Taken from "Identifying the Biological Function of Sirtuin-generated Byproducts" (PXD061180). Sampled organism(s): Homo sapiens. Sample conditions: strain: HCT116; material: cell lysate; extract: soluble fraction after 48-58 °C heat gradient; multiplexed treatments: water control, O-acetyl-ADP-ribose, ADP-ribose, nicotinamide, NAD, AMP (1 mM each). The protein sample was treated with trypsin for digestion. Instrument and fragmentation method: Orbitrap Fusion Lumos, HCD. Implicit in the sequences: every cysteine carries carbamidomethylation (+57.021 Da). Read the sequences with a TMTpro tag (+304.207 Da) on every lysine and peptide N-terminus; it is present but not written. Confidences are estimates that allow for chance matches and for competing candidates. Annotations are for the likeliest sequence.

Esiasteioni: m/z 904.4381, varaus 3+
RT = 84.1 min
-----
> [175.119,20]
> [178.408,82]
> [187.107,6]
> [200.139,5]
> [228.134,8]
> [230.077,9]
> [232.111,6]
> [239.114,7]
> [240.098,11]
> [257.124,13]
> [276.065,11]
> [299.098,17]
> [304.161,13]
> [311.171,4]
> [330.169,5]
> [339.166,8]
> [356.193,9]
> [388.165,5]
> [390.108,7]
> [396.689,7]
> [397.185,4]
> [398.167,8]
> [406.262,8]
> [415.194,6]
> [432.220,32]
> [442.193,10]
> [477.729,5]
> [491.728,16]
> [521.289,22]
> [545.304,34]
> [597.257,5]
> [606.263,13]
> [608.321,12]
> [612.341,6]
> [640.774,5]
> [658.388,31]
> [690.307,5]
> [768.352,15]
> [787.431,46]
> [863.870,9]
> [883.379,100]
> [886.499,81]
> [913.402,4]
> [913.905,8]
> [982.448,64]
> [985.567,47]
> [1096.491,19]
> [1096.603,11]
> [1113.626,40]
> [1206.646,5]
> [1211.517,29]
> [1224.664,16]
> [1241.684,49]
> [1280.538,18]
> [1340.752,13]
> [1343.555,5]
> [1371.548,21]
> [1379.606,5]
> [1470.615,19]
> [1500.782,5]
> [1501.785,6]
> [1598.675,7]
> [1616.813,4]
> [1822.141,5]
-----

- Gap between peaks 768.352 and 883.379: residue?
  Delta = 115.027; match: aspartate (D) (residue mass 115.027).

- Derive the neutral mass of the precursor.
  Applying (m/z − 1.00728) × 3 yields 2710.292 Da.

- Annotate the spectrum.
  {"175.119": "y1", "200.139": "internal VQ-CO", "228.134": "internal VQ", "230.077": "internal ND", "257.124": "internal QQ", "276.065": "internal CD", "304.161": "y2", "356.193": "internal VQQ", "388.165": "internal CVQ", "390.108": "internal NDC", "406.262": "b1", "415.194": "y3-NH3", "432.220": "y3", "521.289": "b2", "545.304": "y4", "608.321": "b3", "612.341": "y10-H2O++", "658.388": "y5", "768.352": "b4", "787.431": "y6", "883.379": "b5", "886.499": "y7", "982.448": "b6", "985.567": "y8", "1096.491": "b7", "1096.603": "y9-NH3", "1113.626": "y9", "1211.517": "b8", "1224.664": "y10-NH3", "1241.684": "y10", "1340.752": "y11", "1343.555": "a9", "1371.548": "b9", "1470.615": "b10", "1500.782": "y12", "1501.785": "y12 M+1", "1598.675": "b11"}

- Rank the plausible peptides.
  #1 TDSCDVNDCVQQVVELLQER 0.99

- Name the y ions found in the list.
  y1, y2, y3, y4, y5, y6, y7, y8, y9, y10, y11 and y12.

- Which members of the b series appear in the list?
  b1, b2, b3, b4, b5, b6, b7, b8, b9, b10 and b11.

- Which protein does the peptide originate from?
  Bifunctional 3'-phosphoadenosine 5'-phosphosulfate synthase 1 (PAPSS1, O43252), residues 204 to 223.